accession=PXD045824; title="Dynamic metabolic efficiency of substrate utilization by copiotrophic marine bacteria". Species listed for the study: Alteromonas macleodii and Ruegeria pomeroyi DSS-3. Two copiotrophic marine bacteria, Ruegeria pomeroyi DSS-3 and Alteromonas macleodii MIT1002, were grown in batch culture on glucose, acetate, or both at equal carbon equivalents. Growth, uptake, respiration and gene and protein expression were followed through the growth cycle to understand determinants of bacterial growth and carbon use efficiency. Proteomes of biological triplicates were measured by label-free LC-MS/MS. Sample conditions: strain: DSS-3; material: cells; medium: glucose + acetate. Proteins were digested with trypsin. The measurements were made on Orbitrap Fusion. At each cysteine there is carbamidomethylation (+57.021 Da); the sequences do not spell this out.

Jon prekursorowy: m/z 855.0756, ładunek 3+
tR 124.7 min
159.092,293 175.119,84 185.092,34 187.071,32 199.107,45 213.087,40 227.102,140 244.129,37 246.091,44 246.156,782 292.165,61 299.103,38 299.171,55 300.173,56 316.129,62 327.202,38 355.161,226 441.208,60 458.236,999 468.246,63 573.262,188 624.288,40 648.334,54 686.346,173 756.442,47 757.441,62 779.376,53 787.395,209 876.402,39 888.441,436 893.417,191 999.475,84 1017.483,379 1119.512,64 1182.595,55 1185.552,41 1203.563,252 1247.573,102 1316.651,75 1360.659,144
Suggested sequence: YKGLGEMNPEQLWETTLDPDAR [99%]
Mods: none; Matched intensity: 94%; From protein: DNA gyrase subunit B (gyrB, Q5LWU8); Position in protein: 740-761; Protein's organism: Ruegeria pomeroyi; Precursor neutral mass: 2562.205 Da
Labelled peaks:
* 159.09 = imm W
* 175.12 = y1
* 185.09 = internal DP-CO
* 187.07 = internal GE
* 199.11 = internal PE-CO
* 213.09 = internal DP
* 227.10 = internal PE
* 246.09 = internal MN
* 246.16 = y2
* 292.17 = b2
* 300.17 = internal LW
* 316.13 = internal WE
* 355.16 = internal PEQ
* 441.21 = y4-NH3
* 458.24 = y4
* 468.25 = internal PEQL
* 573.26 = y5
* 624.29 = b11++
* 648.33 = b6
* 686.35 = y6
* 779.38 = b7
* 787.40 = y7
* 888.44 = y8
* 893.42 = b8
* 999.48 = y9-H2O
* 1017.48 = y9
* 1119.51 = b10
* 1185.55 = y10-H2O
* 1203.56 = y10
* 1247.57 = b11
* 1316.65 = y11
* 1360.66 = b12